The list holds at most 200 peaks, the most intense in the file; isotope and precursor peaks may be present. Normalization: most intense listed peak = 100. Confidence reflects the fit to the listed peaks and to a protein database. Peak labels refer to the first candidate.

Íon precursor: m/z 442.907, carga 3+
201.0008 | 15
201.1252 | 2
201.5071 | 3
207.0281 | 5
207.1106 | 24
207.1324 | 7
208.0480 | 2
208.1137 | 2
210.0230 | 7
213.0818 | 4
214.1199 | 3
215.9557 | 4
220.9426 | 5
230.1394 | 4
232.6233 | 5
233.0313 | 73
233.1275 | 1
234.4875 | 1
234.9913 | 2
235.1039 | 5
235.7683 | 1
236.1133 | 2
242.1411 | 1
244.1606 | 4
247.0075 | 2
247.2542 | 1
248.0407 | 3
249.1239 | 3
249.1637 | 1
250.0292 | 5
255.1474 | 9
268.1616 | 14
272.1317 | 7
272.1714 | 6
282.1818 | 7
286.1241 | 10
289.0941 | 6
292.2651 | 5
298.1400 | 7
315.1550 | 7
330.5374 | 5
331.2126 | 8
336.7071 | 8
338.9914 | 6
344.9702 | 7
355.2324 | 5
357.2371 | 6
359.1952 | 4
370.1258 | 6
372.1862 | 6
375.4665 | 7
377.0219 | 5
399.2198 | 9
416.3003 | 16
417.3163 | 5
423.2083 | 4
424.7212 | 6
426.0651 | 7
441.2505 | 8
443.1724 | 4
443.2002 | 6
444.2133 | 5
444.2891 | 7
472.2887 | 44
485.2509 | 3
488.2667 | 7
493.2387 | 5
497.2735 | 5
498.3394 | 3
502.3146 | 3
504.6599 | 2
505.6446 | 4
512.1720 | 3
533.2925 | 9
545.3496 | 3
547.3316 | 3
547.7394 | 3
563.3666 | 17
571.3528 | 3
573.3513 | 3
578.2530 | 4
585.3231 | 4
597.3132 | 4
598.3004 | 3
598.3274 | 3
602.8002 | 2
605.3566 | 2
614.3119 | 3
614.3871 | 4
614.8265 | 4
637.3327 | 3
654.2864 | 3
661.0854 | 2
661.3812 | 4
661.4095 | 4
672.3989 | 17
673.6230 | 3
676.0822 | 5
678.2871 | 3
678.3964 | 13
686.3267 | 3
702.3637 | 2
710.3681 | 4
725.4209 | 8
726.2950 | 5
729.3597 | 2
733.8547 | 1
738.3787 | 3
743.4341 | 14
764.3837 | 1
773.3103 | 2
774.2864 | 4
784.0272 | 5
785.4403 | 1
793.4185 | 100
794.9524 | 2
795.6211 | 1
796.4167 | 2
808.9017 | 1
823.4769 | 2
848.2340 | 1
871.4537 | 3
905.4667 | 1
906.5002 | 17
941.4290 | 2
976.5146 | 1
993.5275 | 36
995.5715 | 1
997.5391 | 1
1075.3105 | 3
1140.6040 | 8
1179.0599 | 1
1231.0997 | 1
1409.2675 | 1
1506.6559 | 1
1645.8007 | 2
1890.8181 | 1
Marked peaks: 282.1818 is y4++; 416.3003 is y3+; 488.2667 is y8-H2O++; 497.2735 is y8++; 563.3666 is y4+; 614.3119 is y10++; 678.3964 is y5+; 793.4185 is y6+; 906.5002 is y7+; 976.5146 is y8-NH3+; 993.5275 is y8+; 1140.6040 is y9+
Likeliest peptide: VSFSIDDFKIR (confident)
PTMs: none
Elemental formula: C61H95N15O18
Calculated mass: 1325.6980 Da
Explained intensity: 26%
From protein: Putative COX1/OXI3 intron 2 protein (AI2, P03876)
Location: 749-759
Species: Saccharomyces cerevisiae

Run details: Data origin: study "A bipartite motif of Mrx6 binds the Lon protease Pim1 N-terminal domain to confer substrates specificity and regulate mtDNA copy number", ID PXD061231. This sample is of Saccharomyces cerevisiae origin. Experimental condition: material: mitochondria. The proteins were cleaved with trypsin. The experiment used impact II as its mass spectrometer. Peaks come from MaxQuant's processed lists, in which most multiply charged fragments are given as 1+.